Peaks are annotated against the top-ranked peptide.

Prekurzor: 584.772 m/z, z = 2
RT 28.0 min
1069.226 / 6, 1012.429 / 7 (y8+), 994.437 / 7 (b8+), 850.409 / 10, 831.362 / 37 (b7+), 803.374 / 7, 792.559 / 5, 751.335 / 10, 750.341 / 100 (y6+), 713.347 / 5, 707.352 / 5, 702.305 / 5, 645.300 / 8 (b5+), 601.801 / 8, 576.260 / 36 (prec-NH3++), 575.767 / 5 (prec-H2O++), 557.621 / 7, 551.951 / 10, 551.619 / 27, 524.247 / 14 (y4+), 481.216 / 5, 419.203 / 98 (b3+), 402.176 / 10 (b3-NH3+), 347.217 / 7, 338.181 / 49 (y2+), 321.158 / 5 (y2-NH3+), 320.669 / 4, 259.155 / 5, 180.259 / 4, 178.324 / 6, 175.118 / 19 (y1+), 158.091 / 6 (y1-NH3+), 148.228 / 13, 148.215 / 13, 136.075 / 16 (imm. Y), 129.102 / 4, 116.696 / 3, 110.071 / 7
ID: RFDPEGEYR (confident)
Chemical formula: C51H73N15O17 | Calculated monoisotopic mass: 1167.5309 Da | Matched intensity: 70% | Bonds covered: 5 of 8 | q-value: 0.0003 | Precursor neutral mass: 1167.529 Da

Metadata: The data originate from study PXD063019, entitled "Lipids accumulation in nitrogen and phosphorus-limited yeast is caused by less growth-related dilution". Species in the dataset: Yarrowia lipolytica and Rhodotorula toruloides. Sample details: strain: IFO0880; material: cells; method: label-free data-dependent acquisition, Orbitrap Fusion Lumos. The protein sample was treated with trypsin for digestion. Fragmentation: HCD.